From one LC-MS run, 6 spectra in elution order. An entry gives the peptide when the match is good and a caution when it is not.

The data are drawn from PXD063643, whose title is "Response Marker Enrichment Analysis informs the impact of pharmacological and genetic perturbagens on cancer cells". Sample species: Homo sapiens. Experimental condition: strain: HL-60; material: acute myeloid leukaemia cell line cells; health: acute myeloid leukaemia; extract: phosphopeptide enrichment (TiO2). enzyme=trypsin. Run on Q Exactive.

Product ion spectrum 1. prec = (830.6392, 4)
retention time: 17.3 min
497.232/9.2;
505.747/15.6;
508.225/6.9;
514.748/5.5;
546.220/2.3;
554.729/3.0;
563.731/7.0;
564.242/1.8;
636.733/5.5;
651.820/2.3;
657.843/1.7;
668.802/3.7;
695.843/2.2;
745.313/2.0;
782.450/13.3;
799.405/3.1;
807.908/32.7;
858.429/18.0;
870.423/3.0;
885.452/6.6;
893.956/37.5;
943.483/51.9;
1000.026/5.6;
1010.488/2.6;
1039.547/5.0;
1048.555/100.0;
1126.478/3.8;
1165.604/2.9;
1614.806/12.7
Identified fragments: y9 1165.604, y13 1614.806, y13++ 807.908, y14++ +T 858.429, y15++ +A 893.956, y16++ +V 943.483, y17++ +L 1000.026, y18++ +P 1048.555, y18-H2O++ 1039.547, b11-H3PO4 1126.478, b11-H3PO4++ 563.731, b13-H3PO4++ 668.802
Possible peptides:
1. GSAS(+79.97)PHKSS(+79.97)PQPLVATPSQHHQQQQQQIK 0.45
2. GS(+79.97)ASPHKSS(+79.97)PQPLVATPSQHHQQQQQQIK 0.10
3. GSAS(+79.97)PHKS(+79.97)SPQPLVATPSQHHQQQQQQIK 0.10
4. GS(+79.97)AS(+79.97)PHKSSPQPLVATPSQHHQQQQQQIK 0.10
Localization is not certain.

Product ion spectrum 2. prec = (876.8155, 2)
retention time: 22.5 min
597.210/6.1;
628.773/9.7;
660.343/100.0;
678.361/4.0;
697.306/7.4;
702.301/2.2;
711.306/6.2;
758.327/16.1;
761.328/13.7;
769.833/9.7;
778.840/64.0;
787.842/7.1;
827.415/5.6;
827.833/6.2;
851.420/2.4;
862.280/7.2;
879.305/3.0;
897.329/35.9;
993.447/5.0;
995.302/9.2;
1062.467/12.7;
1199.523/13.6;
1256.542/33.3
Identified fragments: y6 758.327, b8 995.302, y6-H3PO4 660.343, y9-H3PO4 993.447, b7-H2O 862.280, b8-H3PO4 897.329, precursor-H3PO4++ 827.833
Possible peptides:
1. YHGHS(+79.97)MSDPGVS(+79.97)YR 0.55

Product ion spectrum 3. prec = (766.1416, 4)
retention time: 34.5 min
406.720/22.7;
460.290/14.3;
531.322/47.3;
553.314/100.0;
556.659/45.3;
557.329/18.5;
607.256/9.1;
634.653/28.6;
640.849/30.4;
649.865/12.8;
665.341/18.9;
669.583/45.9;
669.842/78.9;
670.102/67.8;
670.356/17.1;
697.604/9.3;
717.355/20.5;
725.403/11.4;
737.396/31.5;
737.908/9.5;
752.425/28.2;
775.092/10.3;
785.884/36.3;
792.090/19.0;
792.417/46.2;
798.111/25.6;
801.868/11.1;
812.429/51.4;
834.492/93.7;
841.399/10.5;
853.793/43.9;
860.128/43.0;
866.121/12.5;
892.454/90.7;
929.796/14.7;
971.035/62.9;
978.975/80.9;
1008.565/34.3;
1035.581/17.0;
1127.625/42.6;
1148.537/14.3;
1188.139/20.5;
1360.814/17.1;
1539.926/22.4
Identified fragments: y4 460.290, y5 +A 531.322, y7 +GH 725.403, y8 +S 812.429, y8++ 406.720, y10 +PV 1008.565, y11++ +P 553.314, y16++ 834.492, y16+++ 556.659, y19++ +GSE 971.035, y26+++ 892.454, b19++ 978.975
Possible peptides:
1. SGLEPASS(+79.97)PSKGSEPRPLVPPVSGHATIAR 0.50
2. S(+79.97)GLEPASSPSKGSEPRPLVPPVSGHATIAR 0.15
3. SGLEPAS(+79.97)SPSKGSEPRPLVPPVSGHATIAR 0.10
4. SGLEPASSPS(+79.97)KGSEPRPLVPPVSGHATIAR 0.10
Localization is not certain.
Protein's organism: Homo sapiens

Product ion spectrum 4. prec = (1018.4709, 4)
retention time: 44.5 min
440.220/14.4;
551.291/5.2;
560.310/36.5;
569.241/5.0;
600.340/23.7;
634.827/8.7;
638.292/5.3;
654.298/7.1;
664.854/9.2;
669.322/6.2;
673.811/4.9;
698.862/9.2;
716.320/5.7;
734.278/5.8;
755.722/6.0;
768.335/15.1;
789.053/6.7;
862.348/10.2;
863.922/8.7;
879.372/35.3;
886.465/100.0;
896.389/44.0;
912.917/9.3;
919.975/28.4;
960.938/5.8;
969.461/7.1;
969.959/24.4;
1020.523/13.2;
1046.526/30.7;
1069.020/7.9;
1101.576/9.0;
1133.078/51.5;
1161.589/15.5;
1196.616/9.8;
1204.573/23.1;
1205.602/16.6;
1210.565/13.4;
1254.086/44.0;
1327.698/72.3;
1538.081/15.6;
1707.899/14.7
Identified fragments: y5 560.310, y8 +PQT 886.465, y10 +SK 1101.576, y10++ 551.291, y12 +PE 1327.698, y19++ 1069.020, y22++ +GPE 1210.565, y23++ +S 1254.086, b5 654.298, b6 +N 768.335, b7 +Q 896.389, y13-H3PO4++ 698.862, y17-H3PO4++ 919.975, y21-H3PO4++ 1133.078, y22-H3PO4++ 1161.589, b7-NH3 879.372, int. PNLDTQ 669.322
Possible peptides:
1. FYSQQNQPNLDTQSGPESLLNSQS(+79.97)PESKPQTPSQTK 0.85
Precursor mass error: +0.1 ppm
Matched intensity: 64%
Protein's organism: Homo sapiens

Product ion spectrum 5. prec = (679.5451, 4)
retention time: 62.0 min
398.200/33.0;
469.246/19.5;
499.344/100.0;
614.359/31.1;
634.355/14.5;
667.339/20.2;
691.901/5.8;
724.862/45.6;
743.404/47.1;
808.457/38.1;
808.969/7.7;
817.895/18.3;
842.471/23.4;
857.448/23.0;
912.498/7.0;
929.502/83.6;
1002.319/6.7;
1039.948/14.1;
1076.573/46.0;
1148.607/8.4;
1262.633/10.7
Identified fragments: y5 614.359, y6 +E 743.404, y7 +V 842.471, y8 +S 929.502, y9 +F 1076.573, y11 +DA 1262.633, y12++ +A 667.339, y13++ +D 724.862, y14++ +W 817.895, b5 398.200, b6 +A 469.246
Possible peptides:
1. (+42.01)-AAAAAAAGDS(+79.97)DSWDADAFSVEDPVRK 0.60
2. (+42.01)-AAAAAAAGDSDS(+79.97)WDADAFSVEDPVRK 0.25
Localization is not certain.
Protein's organism: Homo sapiens

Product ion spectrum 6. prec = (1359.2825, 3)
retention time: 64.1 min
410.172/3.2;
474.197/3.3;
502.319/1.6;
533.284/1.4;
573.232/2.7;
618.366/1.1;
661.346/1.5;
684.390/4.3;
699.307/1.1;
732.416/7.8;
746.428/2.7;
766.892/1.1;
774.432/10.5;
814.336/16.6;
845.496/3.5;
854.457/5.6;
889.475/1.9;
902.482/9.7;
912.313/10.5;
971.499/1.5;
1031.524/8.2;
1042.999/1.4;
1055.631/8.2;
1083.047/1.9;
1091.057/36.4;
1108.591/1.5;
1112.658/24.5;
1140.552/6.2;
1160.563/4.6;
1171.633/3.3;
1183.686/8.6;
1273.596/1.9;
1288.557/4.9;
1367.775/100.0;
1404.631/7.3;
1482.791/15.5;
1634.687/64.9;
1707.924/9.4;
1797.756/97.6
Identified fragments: y4 502.319, y6 +TE 732.416, y7 +L 845.496, y9 +PL 1055.631, y10 +G 1112.658, y11 +A 1183.686, y13 +PS 1367.775, y13++ 684.390, y14 +D 1482.791, y16 +PQ 1707.924, y16++ 854.457, b4 533.284, b5 +Q 661.346, b6 +I 774.432, b7 +Q 902.482, b8 +E 1031.524, b9 +E 1160.563, b11 +ED 1404.631, b13 +DD 1634.687, b14 +Y 1797.756, y21-H3PO4++ 1091.057, a6 746.428
Possible peptides:
1. RTFQQIQEEEDDDYPGSYS(+79.97)PQDPSAGPLLTEELIK 0.70
2. RTFQQIQEEEDDDYPGS(+79.97)YSPQDPSAGPLLTEELIK 0.30
Localization is not certain.
Protein's organism: Homo sapiens